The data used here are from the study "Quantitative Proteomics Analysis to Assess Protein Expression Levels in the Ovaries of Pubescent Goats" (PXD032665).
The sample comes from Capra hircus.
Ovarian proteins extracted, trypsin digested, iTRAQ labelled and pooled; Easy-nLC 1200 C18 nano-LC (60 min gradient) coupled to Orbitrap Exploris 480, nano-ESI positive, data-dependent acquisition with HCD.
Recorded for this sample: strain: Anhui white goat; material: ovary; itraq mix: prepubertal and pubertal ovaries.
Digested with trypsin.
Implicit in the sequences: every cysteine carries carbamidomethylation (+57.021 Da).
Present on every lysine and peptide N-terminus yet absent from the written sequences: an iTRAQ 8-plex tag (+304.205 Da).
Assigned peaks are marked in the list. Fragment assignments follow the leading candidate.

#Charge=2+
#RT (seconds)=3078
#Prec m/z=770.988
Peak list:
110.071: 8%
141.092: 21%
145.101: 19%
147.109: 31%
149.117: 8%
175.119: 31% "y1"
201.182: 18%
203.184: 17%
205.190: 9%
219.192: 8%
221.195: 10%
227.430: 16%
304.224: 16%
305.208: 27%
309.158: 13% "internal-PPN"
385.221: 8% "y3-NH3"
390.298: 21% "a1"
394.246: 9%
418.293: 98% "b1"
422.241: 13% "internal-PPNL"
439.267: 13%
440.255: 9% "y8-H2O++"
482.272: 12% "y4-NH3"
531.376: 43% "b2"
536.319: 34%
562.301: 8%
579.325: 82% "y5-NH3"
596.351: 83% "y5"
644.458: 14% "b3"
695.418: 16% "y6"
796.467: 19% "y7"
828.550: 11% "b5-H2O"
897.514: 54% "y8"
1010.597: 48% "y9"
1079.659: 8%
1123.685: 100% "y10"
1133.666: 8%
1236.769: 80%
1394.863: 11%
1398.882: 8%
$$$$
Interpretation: ILITTVPPNLR
Estimated confidence: 99%
Other candidates: none in contention
Modifications: only the fixed ones | Formula: C64[13C]7H125N18[15N]O18 | Share of listed intensity explained: 64% | Bonds covered: 7 of 10 | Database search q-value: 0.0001 | Protein: Interleukin enhancer-binding factor 2 (ILF2, A0A8C2R7N9) | Organism: Capra hircus | Residues whose order the peaks leave open: P7-L10